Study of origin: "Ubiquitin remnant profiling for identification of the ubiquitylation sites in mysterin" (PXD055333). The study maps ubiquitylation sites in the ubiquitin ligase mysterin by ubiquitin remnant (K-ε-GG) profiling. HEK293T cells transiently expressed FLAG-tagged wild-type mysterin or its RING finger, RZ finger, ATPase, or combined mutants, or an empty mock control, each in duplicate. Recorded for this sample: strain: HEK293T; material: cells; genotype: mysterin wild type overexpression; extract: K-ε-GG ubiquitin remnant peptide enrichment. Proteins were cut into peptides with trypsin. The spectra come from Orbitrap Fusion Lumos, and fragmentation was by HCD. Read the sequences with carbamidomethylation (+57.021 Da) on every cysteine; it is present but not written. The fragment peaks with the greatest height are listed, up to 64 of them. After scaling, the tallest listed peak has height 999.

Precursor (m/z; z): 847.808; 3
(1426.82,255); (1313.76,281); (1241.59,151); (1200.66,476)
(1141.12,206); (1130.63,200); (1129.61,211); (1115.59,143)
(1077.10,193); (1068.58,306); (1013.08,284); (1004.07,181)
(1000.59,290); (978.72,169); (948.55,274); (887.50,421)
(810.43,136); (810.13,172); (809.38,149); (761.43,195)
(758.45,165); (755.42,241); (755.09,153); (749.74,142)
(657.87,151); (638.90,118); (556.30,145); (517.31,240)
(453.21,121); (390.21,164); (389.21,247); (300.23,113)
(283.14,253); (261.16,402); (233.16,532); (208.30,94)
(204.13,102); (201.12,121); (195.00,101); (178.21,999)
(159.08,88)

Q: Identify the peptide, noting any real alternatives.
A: FLEQQNK[GG]ILLAELEQLKGQGK
Match confidence: confident, 99%
Also possible: none in contention

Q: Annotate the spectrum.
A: {"y2": 204.13, "y4": 389.21, "y5": 517.31, "y7": 758.45, "y8": 887.50, "y9": 1000.59, "y10": 1129.61, "y11": 1200.66, "y12": 1313.76, "y13": 1426.82, "y16(2+)": 948.55, "y19(2+)": 1141.12, "b2": 261.16, "b3": 390.21, "b8": 1115.59, "b17(2+)": 1077.10, "y10-H2O(2+)": 556.30, "y17-NH3(2+)": 1004.07, "b17-NH3(2+)": 1068.58, "a2": 233.16}

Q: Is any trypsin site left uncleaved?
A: Missed cleavages: 1; C-terminal to K17.